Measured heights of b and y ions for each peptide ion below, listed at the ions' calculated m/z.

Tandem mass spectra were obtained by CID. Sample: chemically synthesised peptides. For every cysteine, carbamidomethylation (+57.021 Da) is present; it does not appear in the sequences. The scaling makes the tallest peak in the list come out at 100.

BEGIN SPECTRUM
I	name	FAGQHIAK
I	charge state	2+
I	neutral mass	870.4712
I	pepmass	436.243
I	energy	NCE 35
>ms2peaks
653.373;100 [y6] 654.336;43 [b6] 362.709;35 [y7^2+] 219.113;30 [b2] 725.373;28 [b7] 327.190;27 [y6^2+] 724.410;25 [y7] 468.293;13 [y4]
218.150;12 [y2] 596.352;11 [y5] 147.113;10 [y1] 331.234;8 [y3] 404.193;8 [b4] 541.252;8 [b5] 276.134;3 [b3] 298.679;1 [y5^2+]
END SPECTRUM

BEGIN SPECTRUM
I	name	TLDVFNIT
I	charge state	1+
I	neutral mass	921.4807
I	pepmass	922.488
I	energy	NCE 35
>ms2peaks
803.430;100 [b7] 690.346;13 [b6] 576.303;6 [b5] 429.234;2 [b4] 494.261;2 [y4] 593.329;2 [y5] 708.356;2 [y6] 330.166;1 [b3]
END SPECTRUM

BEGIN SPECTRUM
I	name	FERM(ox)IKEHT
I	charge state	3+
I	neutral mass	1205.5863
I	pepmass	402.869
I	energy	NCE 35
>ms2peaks
544.271;100 [b8^2+] 120.066;10 [y1] 465.745;10 [y7^2+] 530.266;10 [y8^2+] 277.118;7 [b2] 387.694;7 [y6^2+] 433.219;5 [b3] 386.167;2 [y3]
514.262;2 [y4]
END SPECTRUM

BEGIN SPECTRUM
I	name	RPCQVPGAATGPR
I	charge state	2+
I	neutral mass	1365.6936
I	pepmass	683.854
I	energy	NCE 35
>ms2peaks
629.337;100 [y7] 430.241;77 [y4] 1210.600;47 [y12] 726.389;37 [y8] 1038.515;28 [b10] 641.319;27 [b5] 1095.536;23 [b11] 937.467;22 [b9]
825.458;12 [y9] 866.430;11 [b8] 953.516;10 [y10] 1113.547;10 [y11] 413.233;9 [y9^2+] 795.393;9 [b7] 605.803;8 [y12^2+] 1192.589;7 [b12]
542.250;6 [b4] 329.193;5 [y3] 254.161;3 [b2] 369.689;3 [b6^2+] 272.172;2 [y2] 363.698;2 [y8^2+] 398.200;2 [b7^2+] 414.192;2 [b3]
469.237;2 [b9^2+] 501.278;2 [y5] 519.761;2 [b10^2+] 433.719;1 [b8^2+] 548.272;1 [b11^2+] 572.315;1 [y6]
END SPECTRUM

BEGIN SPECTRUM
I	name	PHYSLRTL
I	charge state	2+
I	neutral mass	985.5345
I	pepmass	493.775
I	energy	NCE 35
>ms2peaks
752.430;100 [y6] 235.119;81 [b2] 485.214;75 [b4] 445.248;59 [y7^2+] 589.367;33 [y5] 428.227;15 [b7^2+] 754.399;10 [b6] 398.182;7 [b3]
377.703;6 [b6^2+] 389.251;5 [y3] 502.335;4 [y4] 889.489;3 [y7] 233.150;1 [y2] 598.298;1 [b5]
END SPECTRUM